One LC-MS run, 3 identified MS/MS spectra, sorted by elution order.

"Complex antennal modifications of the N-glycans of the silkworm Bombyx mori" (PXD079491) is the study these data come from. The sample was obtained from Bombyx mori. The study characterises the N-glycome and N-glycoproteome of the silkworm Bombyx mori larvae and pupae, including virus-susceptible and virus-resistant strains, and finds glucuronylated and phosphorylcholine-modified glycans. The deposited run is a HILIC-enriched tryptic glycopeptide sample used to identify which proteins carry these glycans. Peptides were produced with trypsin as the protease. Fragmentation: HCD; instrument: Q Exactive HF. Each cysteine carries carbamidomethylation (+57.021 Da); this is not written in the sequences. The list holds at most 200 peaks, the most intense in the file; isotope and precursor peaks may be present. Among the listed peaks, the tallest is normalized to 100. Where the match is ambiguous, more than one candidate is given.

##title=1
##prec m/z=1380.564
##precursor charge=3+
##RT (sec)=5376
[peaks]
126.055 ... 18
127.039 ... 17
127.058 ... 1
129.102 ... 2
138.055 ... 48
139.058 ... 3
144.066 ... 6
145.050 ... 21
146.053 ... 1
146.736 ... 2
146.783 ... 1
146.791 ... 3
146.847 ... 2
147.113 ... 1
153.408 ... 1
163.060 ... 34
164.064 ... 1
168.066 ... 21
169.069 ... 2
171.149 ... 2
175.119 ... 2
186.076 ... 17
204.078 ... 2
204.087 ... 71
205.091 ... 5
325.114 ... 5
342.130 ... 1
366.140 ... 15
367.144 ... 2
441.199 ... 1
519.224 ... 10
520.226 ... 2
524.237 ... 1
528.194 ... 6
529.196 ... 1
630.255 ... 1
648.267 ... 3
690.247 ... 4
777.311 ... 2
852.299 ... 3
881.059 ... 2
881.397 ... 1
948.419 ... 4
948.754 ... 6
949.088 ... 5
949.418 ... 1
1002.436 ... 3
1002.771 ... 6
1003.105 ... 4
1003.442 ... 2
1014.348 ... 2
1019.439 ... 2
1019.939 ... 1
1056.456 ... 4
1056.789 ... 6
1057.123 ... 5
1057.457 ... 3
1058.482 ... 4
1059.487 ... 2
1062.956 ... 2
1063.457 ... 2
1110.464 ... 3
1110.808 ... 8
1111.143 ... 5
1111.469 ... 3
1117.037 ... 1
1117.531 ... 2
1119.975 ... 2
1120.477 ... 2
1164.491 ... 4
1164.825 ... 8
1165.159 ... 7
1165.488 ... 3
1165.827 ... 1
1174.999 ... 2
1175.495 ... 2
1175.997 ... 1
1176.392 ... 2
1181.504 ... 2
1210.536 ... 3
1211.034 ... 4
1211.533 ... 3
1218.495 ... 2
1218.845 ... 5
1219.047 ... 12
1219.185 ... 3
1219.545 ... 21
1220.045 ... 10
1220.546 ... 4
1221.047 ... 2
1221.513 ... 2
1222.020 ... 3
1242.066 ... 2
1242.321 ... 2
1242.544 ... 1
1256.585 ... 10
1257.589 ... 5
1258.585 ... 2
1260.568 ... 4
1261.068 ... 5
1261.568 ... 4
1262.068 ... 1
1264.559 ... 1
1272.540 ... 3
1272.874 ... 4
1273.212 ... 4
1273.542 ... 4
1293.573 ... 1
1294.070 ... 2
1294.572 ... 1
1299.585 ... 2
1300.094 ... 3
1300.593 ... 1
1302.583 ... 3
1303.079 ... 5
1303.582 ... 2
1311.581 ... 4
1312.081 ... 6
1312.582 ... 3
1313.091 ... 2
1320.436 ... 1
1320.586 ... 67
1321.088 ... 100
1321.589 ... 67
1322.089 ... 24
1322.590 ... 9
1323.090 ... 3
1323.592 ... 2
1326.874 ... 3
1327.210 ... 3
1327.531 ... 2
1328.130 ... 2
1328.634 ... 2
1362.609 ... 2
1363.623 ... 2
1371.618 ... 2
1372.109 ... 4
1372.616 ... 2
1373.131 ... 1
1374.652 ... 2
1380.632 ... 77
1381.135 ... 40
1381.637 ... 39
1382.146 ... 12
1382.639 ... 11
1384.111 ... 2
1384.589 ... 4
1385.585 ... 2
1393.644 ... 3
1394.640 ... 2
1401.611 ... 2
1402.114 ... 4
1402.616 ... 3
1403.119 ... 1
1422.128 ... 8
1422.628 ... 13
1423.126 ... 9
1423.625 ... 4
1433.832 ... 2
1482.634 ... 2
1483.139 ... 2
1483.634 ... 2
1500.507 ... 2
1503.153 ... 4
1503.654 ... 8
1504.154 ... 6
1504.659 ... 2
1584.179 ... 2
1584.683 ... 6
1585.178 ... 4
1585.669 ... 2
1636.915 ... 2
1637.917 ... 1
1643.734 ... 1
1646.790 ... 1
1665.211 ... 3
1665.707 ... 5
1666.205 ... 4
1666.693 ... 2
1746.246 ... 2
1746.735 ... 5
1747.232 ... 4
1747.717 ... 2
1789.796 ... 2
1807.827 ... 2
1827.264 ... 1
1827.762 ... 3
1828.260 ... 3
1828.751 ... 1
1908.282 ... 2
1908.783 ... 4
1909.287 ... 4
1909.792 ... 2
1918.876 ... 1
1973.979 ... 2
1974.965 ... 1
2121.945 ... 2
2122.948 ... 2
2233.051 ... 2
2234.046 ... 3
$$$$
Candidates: {"VVN[+1702.5813]SSFCSYHPTPALEEPCDK": 0.90}
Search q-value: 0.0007
Peak identities: 129.102: y1-H2O, 138.055: HexNAc fragment oxonium, 139.058: HexNAc fragment oxonium isotope, 144.066: HexNAc fragment oxonium, 147.113: y1, 168.066: HexNAc-2H2O oxonium, 169.069: HexNAc-2H2O oxonium isotope, 171.149: a2, 186.076: HexNAc-H2O oxonium, 204.087: HexNAc oxonium, 205.091: HexNAc oxonium isotope, 366.140: HexHexNAc oxonium, 367.144: HexHexNAc oxonium isotope, 519.224: y4, 520.226: y4 isotope, 528.194: Hex2HexNAc oxonium, 529.196: Hex2HexNAc oxonium isotope, 630.255: y5-H2O, 648.267: y5, 777.311: y6, 948.419: Y2+++, 948.754: Y2+++ isotope, 949.088: Y2+++ 2nd isotope, 949.418: Y2+++ 3rd isotope, 1002.436: Y3+++, 1002.771: Y3+++ isotope, 1003.105: Y3+++ 2nd isotope, 1003.442: Y3+++ 3rd isotope, 1019.439: y17++, 1019.939: y17++ isotope, 1056.456: Y4+++, 1056.789: Y4+++ isotope, 1057.123: Y4+++ 2nd isotope, 1057.457: Y4+++ 3rd isotope, 1058.482: y9, 1059.487: y9 isotope, 1062.956: y18++, 1063.457: y18++ isotope, 1110.464: Y5+++, 1110.808: Y5+++ isotope, 1111.143: Y5+++ 2nd isotope, 1111.469: Y5+++ 3rd isotope, 1119.975: y19++, 1120.477: y19++ isotope, 1181.504: b10, 1219.047: Y0++, 1219.545: Y0++ isotope, 1220.045: Y0++ 2nd isotope, 1220.546: Y0++ 3rd isotope, 1256.585: y11, 1257.589: y11 isotope, 1258.585: y11 2nd isotope, 1320.586: Y1++, 1321.088: Y1++ isotope, 1321.589: Y1++ 2nd isotope, 1322.089: Y1++ 3rd isotope, 1393.644: y12, 1394.640: y12 isotope, 1422.128: Y2++, 1422.628: Y2++ isotope, 1423.126: Y2++ 2nd isotope, 1423.625: Y2++ 3rd isotope, 1503.153: Y3++, 1503.654: Y3++ isotope, 1504.154: Y3++ 2nd isotope, 1504.659: Y3++ 3rd isotope, 1584.179: Y4++, 1584.683: Y4++ isotope, 1585.178: Y4++ 2nd isotope, 1585.669: Y4++ 3rd isotope, 1643.734: y14, 1665.211: Y5++, 1665.707: Y5++ isotope, 1666.205: Y5++ 2nd isotope, 1666.693: Y5++ 3rd isotope, 1918.876: b17

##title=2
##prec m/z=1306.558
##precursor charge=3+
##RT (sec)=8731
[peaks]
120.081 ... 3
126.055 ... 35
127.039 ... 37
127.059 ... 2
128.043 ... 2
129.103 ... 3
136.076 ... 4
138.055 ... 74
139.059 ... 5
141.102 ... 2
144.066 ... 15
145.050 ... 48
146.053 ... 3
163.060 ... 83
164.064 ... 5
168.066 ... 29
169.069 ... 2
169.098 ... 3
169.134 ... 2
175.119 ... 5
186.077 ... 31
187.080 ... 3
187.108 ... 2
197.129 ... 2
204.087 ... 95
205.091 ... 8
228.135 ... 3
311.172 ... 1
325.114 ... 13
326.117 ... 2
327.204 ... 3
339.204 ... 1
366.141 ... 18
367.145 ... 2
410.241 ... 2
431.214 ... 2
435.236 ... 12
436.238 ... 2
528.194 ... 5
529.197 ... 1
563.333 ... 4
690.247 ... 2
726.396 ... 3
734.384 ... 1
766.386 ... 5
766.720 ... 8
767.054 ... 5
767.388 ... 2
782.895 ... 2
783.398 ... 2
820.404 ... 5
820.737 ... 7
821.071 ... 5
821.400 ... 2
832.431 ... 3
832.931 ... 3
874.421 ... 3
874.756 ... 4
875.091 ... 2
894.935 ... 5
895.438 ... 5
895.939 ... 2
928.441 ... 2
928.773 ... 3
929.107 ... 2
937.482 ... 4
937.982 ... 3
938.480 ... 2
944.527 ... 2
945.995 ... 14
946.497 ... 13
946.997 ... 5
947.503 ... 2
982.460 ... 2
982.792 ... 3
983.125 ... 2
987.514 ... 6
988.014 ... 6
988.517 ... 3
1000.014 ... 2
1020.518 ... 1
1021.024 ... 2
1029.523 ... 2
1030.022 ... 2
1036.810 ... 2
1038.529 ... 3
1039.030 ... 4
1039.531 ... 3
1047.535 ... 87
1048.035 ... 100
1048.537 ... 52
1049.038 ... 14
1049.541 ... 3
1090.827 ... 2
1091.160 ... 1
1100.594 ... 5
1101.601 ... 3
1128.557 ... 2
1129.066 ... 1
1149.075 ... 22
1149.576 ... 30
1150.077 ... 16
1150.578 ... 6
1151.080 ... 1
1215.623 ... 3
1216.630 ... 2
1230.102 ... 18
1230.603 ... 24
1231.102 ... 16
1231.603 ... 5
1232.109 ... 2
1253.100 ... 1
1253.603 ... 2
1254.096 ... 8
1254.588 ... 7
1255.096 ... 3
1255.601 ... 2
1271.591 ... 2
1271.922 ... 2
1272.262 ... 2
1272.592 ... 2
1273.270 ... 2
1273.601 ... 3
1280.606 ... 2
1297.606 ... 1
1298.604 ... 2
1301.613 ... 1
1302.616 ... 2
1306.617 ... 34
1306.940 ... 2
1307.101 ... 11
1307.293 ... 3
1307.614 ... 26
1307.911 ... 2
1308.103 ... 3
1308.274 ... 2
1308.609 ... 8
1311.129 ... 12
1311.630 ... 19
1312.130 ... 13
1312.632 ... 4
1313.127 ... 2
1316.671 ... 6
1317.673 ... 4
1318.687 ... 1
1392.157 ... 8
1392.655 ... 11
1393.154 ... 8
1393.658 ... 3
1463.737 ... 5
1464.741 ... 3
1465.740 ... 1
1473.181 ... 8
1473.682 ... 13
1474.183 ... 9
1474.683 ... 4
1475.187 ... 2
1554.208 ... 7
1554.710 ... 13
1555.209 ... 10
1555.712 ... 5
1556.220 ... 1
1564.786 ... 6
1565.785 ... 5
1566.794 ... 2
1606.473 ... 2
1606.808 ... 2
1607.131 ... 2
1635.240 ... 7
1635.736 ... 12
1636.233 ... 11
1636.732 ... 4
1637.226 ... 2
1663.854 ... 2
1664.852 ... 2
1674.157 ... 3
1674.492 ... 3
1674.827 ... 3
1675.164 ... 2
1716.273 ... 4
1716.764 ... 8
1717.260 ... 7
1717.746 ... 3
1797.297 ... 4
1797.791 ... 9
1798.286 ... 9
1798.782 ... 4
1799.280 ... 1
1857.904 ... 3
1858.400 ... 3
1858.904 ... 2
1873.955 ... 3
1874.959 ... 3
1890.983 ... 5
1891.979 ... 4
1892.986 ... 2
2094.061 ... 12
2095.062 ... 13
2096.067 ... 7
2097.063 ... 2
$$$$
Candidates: {"IN[+2026.6870]VTFTDFNLYKPYR": 0.90}
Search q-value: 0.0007
Peak identities: 120.081: immonium F, 136.076: immonium Y, 138.055: HexNAc fragment oxonium, 139.059: HexNAc fragment oxonium isotope, 144.066: HexNAc fragment oxonium, 168.066: HexNAc-2H2O oxonium, 169.069: HexNAc-2H2O oxonium isotope, 175.119: y1, 186.077: HexNAc-H2O oxonium, 187.080: HexNAc-H2O oxonium isotope, 204.087: HexNAc oxonium, 205.091: HexNAc oxonium isotope, 228.135: b2, 327.204: b3, 366.141: HexHexNAc oxonium, 367.145: HexHexNAc oxonium isotope, 410.241: b4-H2O, 435.236: y3, 436.238: y3 isotope, 528.194: Hex2HexNAc oxonium, 529.197: Hex2HexNAc oxonium isotope, 563.333: y4, 726.396: y5, 766.386: Y2+++, 766.720: Y2+++ isotope, 767.054: Y2+++ 2nd isotope, 767.388: Y2+++ 3rd isotope, 782.895: y12++, 783.398: y12++ isotope, 820.404: Y3+++, 820.737: Y3+++ isotope, 821.071: Y3+++ 2nd isotope, 821.400: Y3+++ 3rd isotope, 832.431: y13++, 832.931: y13++ isotope, 874.421: Y4+++, 874.756: Y4+++ isotope, 875.091: Y4+++ 2nd isotope, 928.441: Y5+++, 928.773: Y5+++ isotope, 929.107: Y5+++ 2nd isotope, 945.995: Y0++, 946.497: Y0++ isotope, 946.997: Y0++ 2nd isotope, 947.503: Y0++ 3rd isotope, 1047.535: Y1++, 1048.035: Y1++ isotope, 1048.537: Y1++ 2nd isotope, 1049.038: Y1++ 3rd isotope, 1100.594: y8, 1101.601: y8 isotope, 1149.075: Y2++, 1149.576: Y2++ isotope, 1150.077: Y2++ 2nd isotope, 1150.578: Y2++ 3rd isotope, 1215.623: y9, 1216.630: y9 isotope, 1230.102: Y3++, 1230.603: Y3++ isotope, 1231.102: Y3++ 2nd isotope, 1231.603: Y3++ 3rd isotope, 1311.129: Y4++, 1311.630: Y4++ isotope, 1312.130: Y4++ 2nd isotope, 1312.632: Y4++ 3rd isotope, 1316.671: y10, 1317.673: y10 isotope, 1318.687: y10 2nd isotope, 1392.157: Y5++, 1392.655: Y5++ isotope, 1393.154: Y5++ 2nd isotope, 1393.658: Y5++ 3rd isotope, 1463.737: y11, 1464.741: y11 isotope, 1465.740: y11 2nd isotope, 1564.786: y12, 1565.785: y12 isotope, 1566.794: y12 2nd isotope, 1663.854: y13, 1664.852: y13 isotope, 1890.983: Y0, 1891.979: Y0 isotope, 1892.986: Y0 2nd isotope, 2094.061: Y1, 2095.062: Y1 isotope, 2096.067: Y1 2nd isotope, 2097.063: Y1 3rd isotope

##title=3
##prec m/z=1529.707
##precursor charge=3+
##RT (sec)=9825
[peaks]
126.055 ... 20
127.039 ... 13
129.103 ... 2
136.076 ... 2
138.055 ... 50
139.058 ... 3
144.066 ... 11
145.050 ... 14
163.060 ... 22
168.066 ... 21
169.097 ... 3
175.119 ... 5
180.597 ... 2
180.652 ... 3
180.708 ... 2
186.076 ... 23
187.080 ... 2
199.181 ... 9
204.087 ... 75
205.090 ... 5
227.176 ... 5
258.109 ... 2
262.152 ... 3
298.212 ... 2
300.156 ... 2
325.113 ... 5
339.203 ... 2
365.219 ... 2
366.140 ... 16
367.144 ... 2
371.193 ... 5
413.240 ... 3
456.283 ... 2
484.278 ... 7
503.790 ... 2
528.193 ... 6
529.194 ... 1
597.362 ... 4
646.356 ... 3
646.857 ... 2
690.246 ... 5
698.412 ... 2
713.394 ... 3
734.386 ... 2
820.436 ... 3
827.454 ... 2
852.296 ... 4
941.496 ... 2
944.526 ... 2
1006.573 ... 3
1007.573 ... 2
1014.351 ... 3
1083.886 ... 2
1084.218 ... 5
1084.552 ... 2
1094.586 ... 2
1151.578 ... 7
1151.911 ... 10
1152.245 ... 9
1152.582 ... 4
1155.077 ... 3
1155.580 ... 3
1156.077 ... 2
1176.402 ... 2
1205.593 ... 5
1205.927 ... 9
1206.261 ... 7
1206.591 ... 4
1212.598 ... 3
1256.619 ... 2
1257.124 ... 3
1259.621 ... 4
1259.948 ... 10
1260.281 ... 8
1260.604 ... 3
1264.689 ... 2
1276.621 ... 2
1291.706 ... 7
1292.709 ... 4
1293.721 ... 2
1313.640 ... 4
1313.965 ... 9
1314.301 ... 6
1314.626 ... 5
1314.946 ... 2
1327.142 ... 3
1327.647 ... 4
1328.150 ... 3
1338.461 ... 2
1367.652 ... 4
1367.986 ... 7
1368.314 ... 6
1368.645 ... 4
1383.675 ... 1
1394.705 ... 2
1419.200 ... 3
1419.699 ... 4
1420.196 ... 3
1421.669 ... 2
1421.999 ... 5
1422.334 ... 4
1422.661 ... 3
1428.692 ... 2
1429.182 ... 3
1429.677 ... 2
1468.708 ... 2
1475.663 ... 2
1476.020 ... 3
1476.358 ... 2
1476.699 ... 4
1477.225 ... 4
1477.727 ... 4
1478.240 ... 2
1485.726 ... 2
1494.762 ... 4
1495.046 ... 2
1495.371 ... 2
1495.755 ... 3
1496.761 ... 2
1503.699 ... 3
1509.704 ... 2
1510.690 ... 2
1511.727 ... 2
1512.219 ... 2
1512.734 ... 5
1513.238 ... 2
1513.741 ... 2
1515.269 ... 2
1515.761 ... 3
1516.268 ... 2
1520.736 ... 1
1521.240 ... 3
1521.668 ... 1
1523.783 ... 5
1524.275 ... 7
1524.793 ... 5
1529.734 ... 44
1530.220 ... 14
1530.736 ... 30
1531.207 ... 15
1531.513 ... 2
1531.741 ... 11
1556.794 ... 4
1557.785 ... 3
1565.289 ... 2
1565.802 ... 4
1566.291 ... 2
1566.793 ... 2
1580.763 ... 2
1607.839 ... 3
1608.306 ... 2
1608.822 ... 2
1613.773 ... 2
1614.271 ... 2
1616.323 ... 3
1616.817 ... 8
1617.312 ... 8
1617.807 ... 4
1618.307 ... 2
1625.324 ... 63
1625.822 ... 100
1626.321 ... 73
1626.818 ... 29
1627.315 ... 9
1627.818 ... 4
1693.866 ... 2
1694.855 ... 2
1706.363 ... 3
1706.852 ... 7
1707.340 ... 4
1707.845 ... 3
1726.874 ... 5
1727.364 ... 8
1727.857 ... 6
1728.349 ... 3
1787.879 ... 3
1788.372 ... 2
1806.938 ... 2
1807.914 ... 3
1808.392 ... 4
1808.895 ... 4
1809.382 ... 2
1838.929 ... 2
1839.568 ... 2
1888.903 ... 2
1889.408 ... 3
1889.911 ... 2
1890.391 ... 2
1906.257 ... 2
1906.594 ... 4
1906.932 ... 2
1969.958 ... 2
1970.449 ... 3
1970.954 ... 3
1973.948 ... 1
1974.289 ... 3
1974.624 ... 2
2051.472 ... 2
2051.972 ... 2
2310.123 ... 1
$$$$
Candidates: {"LIADAITENPQNYHIYEGLSTLTN[+1540.5285]ISR": 0.90}
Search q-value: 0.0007
Peak identities: 136.076: immonium Y, 138.055: HexNAc fragment oxonium, 139.058: HexNAc fragment oxonium isotope, 144.066: HexNAc fragment oxonium, 168.066: HexNAc-2H2O oxonium, 175.119: y1, 186.076: HexNAc-H2O oxonium, 187.080: HexNAc-H2O oxonium isotope, 199.181: a2, 204.087: HexNAc oxonium, 205.090: HexNAc oxonium isotope, 227.176: b2, 258.109: int. ADA, 262.152: y2, 298.212: b3, 300.156: int. IAD, 366.140: HexHexNAc oxonium, 367.144: HexHexNAc oxonium isotope, 371.193: int. IADA, 413.240: b4, 456.283: a5, 484.278: b5, 528.193: Hex2HexNAc oxonium, 529.194: Hex2HexNAc oxonium isotope, 597.362: b6, 698.412: b7, 827.454: b8, 941.496: b9, 1083.886: Y1+++, 1084.218: Y1+++ isotope, 1084.552: Y1+++ 2nd isotope, 1151.578: Y2+++, 1151.911: Y2+++ isotope, 1152.245: Y2+++ 2nd isotope, 1152.582: Y2+++ 3rd isotope, 1205.593: Y3+++, 1205.927: Y3+++ isotope, 1206.261: Y3+++ 2nd isotope, 1206.591: Y3+++ 3rd isotope, 1259.621: Y4+++, 1259.948: Y4+++ isotope, 1260.281: Y4+++ 2nd isotope, 1313.640: Y5+++, 1313.965: Y5+++ isotope, 1314.301: Y5+++ 2nd isotope, 1314.626: Y5+++ 3rd isotope, 1523.783: Y0++, 1524.275: Y0++ isotope, 1625.324: Y1++, 1625.822: Y1++ isotope, 1626.321: Y1++ 2nd isotope, 1626.818: Y1++ 3rd isotope, 1693.866: b15, 1694.855: b15 isotope, 1726.874: Y2++, 1727.364: Y2++ isotope, 1727.857: Y2++ 2nd isotope, 1728.349: Y2++ 3rd isotope, 1888.903: Y4++, 1889.408: Y4++ isotope, 1889.911: Y4++ 2nd isotope